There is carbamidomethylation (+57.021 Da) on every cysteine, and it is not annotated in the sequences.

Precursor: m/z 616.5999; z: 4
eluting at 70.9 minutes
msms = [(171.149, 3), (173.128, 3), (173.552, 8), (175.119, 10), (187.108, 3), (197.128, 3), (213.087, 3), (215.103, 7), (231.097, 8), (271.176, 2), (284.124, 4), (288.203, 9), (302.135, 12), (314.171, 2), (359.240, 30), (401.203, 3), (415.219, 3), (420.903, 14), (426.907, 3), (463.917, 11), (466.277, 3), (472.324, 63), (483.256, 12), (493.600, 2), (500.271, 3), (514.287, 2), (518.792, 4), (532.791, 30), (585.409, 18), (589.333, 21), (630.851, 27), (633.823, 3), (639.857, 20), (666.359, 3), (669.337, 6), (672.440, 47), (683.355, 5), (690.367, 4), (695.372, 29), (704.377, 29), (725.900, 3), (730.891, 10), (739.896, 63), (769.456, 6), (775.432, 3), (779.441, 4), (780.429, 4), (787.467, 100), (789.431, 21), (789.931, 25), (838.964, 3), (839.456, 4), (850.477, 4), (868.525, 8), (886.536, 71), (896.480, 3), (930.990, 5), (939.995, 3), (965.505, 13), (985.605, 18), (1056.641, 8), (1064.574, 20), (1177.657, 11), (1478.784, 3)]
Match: TKVHAELADVLTEAVVDSILAIR
Confidence in the match: 0.99
Cleavages seen: 18 of 22
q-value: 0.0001
Source protein: T-complex protein 1 subunit zeta (Cct6a, P80317)
Order not fixed by the main ion series: T1-H4, A5-E6
Assignments:
* 175.119 = y1
* 288.203 = y2
* 359.240 = y3
* 472.324 = y4
* 585.409 = y5
* 672.440 = y6
* 787.467 = y7
* 886.536 = y8
* 985.605 = y9
* 1056.641 = y10
* 466.277 = b4
* 666.359 = b6
* 779.441 = b7
* 850.477 = b8
* 965.505 = b9
* 483.256 = b9^2
* 1064.574 = b10
* 532.791 = b10^2
* 1177.657 = b11
* 589.333 = b11^2
* 639.857 = b12^2
* 426.907 = b12^3
* 704.377 = b13^2
* 1478.784 = b14
* 739.896 = b14^2
* 493.600 = b14^3
* 789.431 = b15^2
* 838.964 = b16^2
* 896.480 = b17^2
* 939.995 = b18^2
* 271.176 = y2-NH3
* 769.456 = y7-H2O
* 868.525 = y8-H2O
* 630.851 = b12-H2O^2
* 695.372 = b13-H2O^2
* 730.891 = b14-H2O^2
* 780.429 = b15-H2O^2
* 930.990 = b18-H2O^2
* 187.108 = internal-DV-CO
* 213.087 = internal-TE-H2O
* 215.103 = internal-DV
* 231.097 = internal-TE
* 284.124 = internal-TEA-H2O
* 302.135 = internal-TEA
* 314.171 = internal-AEL
* 401.203 = internal-TEAV
* 415.219 = internal-LTEA
* 789.931 = b15^2+i

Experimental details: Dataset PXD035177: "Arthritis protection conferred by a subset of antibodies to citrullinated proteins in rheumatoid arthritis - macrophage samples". This sample is of Mus musculus origin. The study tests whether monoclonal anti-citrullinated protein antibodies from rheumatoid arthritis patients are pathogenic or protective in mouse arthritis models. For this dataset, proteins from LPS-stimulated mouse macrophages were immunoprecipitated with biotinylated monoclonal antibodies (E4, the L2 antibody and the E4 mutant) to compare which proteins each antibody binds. Experimental condition: material: macrophage protein extract; treatment: LPS stimulation overnight; dose: 500 ng/ml LPS; extract: immunoprecipitation with biotinylated monoclonal antibody. The sample was digested using trypsin. MS instrument: Orbitrap Fusion Lumos | fragmentation: HCD.